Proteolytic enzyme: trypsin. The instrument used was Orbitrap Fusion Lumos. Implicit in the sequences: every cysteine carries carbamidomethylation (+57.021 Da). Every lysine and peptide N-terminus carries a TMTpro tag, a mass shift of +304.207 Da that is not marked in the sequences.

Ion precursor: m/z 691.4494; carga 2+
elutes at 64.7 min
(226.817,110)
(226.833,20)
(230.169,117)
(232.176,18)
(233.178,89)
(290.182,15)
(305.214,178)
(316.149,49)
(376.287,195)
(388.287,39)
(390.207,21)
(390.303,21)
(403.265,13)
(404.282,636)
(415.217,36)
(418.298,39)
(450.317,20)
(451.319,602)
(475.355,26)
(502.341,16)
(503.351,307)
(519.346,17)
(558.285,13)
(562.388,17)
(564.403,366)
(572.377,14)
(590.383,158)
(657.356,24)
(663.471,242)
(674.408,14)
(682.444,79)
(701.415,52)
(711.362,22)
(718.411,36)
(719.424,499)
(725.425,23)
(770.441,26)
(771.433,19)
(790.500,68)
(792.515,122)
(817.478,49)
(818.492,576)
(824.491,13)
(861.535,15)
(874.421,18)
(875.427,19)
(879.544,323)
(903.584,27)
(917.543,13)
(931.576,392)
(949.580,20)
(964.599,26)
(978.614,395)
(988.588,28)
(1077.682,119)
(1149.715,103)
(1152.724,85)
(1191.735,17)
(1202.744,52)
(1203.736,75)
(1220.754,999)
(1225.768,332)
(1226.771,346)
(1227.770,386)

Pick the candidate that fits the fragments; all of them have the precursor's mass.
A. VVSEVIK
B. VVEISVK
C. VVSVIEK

VVSEVIK (A). Matched b and y fragment ions: 12 for A, 6 for B and 8 for C.

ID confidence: confident
Ion assignments:
404.282: b1
451.319: y1
818.492: b5
719.424: b4
978.614: y6
931.576: b6
564.403: y2
879.544: y5
503.351: b2
663.471: y3
376.287: a1
305.214: whole tag
590.383: b3
792.515: y4
682.444: precursor-H2O++
790.500: a5
701.415: b4-H2O
316.149: int. VSE
415.217: int. VSEV
903.584: a6
475.355: a2
562.388: a3
861.535: y5-H2O
572.377: b3-H2O